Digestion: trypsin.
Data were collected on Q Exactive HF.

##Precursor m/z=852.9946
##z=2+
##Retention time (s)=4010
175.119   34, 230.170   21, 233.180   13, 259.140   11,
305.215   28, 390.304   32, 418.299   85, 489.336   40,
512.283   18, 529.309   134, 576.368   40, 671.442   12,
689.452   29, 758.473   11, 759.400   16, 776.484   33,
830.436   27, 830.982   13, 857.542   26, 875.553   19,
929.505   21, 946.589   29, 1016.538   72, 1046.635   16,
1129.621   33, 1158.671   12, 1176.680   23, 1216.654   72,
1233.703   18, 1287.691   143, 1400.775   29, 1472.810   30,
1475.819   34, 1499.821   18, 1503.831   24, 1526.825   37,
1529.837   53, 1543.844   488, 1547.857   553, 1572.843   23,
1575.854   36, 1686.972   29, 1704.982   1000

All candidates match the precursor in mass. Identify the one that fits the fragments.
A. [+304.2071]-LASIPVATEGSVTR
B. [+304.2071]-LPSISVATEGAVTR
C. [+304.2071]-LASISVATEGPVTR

C fits best. How many b and y ions match? 9 for A, 3 for B and 18 for C.

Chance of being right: 99%
Labelled peaks:
175.119: y(1)
259.140: y(2)-17
305.215: tag ion
390.304: a(1)
418.299: b(1)
489.336: b(2)
512.283: y(5)-17
529.309: y(5)
576.368: b(3)
671.442: b(4)-18
689.452: b(4)
758.473: b(5)-18
759.400: y(7)
776.484: b(5)
830.436: y(8)
857.542: b(6)-18
875.553: b(6)
929.505: y(9)
946.589: b(7)
1016.538: y(10)
1129.621: y(11)
1158.671: b(9)-18
1176.680: b(9)
1216.654: y(12)
1233.703: b(10)
1287.691: y(13)
1704.982: parent